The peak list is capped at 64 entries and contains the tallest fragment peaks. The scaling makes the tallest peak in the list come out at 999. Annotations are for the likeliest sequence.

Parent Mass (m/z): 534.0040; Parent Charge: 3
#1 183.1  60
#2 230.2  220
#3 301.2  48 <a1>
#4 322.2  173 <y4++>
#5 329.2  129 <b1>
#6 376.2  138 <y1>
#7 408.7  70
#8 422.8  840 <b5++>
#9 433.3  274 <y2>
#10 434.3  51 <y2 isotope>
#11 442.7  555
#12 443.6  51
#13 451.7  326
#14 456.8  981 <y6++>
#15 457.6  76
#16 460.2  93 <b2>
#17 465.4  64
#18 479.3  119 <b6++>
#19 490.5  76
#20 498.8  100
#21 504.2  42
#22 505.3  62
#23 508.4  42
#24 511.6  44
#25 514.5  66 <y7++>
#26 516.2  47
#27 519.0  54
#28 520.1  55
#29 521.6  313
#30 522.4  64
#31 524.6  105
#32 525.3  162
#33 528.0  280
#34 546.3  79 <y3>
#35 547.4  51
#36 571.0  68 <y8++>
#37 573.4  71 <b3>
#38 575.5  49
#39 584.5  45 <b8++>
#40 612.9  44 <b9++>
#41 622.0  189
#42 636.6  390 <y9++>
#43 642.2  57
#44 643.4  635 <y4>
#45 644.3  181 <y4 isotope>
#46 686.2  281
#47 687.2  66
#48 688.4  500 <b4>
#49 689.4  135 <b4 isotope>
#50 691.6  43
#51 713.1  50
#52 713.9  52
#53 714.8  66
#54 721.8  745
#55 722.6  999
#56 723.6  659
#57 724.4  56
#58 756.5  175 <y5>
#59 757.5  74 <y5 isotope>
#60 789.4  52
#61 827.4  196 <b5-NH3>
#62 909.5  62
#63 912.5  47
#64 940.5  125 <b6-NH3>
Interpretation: [TMT6plex]-VMLDRIPLGK[TMT6plex]
Estimated probability: 99%
Molecular formula: C67[13C]8H132N16[15N]2O17S | Monoisotopic mass: 1598.9948 Da | Error: -2.9 ppm | Matched intensity: 47% | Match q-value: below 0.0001

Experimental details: The sample analysed here came from Rattus norvegicus. Protein digestion was performed with trypsin. MS2 spectra: CID, acquired on Orbitrap Fusion Lumos. Low-resolution MS/MS; allow 0.5 m/z on fragment masses.